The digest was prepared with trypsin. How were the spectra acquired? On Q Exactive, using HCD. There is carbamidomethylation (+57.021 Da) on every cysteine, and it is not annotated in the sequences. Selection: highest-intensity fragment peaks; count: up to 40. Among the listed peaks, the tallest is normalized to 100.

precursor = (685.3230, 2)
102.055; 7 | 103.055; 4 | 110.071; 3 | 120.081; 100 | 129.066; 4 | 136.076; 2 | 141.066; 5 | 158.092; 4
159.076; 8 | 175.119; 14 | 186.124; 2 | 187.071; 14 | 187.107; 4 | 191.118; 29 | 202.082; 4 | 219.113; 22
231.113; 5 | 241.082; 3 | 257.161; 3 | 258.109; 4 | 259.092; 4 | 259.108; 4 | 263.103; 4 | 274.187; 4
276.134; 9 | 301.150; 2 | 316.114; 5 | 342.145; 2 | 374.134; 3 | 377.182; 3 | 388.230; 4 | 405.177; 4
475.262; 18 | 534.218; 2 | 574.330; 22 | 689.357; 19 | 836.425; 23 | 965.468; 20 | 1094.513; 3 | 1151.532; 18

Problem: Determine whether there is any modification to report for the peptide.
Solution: No modification to report.

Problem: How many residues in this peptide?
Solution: Residue count: 12.

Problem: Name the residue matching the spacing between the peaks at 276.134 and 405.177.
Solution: They sit 129.043 apart, and that matches glutamate (E) (residue mass 129.043).

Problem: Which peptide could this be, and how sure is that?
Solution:
#1 FAGEEFDVSNVR	near certain, 99%

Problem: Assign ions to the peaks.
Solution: 120.081: F immonium | 191.118: a2 | 836.425: y7 | 574.330: y5 | 219.113: b2 | 965.468: y8 | 689.357: y6 | 1151.532: y10 | 475.262: y4 | 187.071: int(GE) | 175.119: y1 | 276.134: b3 | 159.076: int(GE-CO) | 102.055: E immonium | 316.114: int(GEE) | 158.092: y1-NH3 | 129.066: int(AG) | 274.187: y2 | 202.082: int(SN) | 187.107: int(VS) | 259.092: int(EE) | 388.230: y3 | 405.177: b4 | 263.103: int(FD) | 258.109: int(AGE) | 257.161: y2-NH3 | 377.182: a4 | 1094.513: y9 | 241.082: int(EE-H2O) | 534.218: b5 | 301.150: int(VSN)